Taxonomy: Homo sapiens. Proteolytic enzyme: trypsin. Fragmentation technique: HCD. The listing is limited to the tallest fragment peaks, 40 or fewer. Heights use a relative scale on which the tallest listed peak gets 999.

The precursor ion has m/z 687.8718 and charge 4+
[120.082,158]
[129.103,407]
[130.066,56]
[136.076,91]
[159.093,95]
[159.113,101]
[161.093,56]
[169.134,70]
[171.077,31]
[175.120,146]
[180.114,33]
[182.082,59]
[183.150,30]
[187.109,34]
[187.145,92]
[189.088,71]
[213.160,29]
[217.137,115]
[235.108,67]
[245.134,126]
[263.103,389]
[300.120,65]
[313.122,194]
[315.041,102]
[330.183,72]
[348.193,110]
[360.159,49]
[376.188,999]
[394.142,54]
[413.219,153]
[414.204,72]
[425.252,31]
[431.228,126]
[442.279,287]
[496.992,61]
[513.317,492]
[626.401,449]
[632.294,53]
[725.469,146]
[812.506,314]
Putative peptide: TSEAKDEKELRTSFWKSVLAGPLR (prob. 0.90)
Modifications: none; Chemical formula: C122H198N34O38; Calculated monoisotopic mass: 2747.4606 Da; Error: -0.9 ppm; Source protein: DNA-(apurinic or apyrimidinic site) endonuclease 2 (APEX2, Q9UBZ4); Protein positions: 442-465; Measured neutral mass: 2747.458 Da; Order not fixed by the main ion series: T1-S2, E3-D6, E7-S13, F14-K16, G21-L23
Peaks accounted for: 120.082 imm. F | 159.093 imm. W | 161.093 a2 | 171.077 b2-H2O | 175.120 y1 | 189.088 b2 | 300.120 b3-H2O | 425.252 y11^3+ | 442.279 y4 | 513.317 y5 | 626.401 y6 | 632.294 b6 | 725.469 y7 | 812.506 y8